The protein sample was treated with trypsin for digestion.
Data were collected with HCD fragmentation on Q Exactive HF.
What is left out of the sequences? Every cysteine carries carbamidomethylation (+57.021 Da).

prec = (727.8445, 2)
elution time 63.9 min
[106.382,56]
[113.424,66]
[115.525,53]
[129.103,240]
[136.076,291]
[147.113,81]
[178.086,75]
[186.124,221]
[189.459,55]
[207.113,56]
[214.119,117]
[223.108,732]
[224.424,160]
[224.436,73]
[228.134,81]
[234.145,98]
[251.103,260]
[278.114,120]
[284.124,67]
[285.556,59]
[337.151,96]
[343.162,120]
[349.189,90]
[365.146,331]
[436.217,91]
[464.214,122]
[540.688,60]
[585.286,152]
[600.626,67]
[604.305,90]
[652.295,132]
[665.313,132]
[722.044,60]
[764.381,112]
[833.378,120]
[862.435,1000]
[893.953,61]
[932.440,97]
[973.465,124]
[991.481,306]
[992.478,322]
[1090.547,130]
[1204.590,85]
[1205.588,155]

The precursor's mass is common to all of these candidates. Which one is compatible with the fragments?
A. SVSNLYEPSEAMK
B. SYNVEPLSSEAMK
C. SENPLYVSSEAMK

B - SYNVEPLSSEAMK. Matched ions (b and y): 2 for A, 10 for B and 3 for C.

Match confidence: 0.99
Marked peaks: 129.103 y(1)-H2O, 136.076 imm(Y), 147.113 y(1), 186.124 internal NV-CO, 214.119 internal NV, 223.108 a(2), 251.103 b(2), 278.114 internal YN, 337.151 a(3), 343.162 internal NVE, 349.189 y(3), 365.146 b(3), 436.217 a(4), 464.214 b(4), 585.286 internal PLSSEA, 652.295 y(6), 862.435 y(8), 973.465 y(9)-H2O, 991.481 y(9), 992.478 y(9) iso1, 1090.547 y(10), 1204.590 y(11)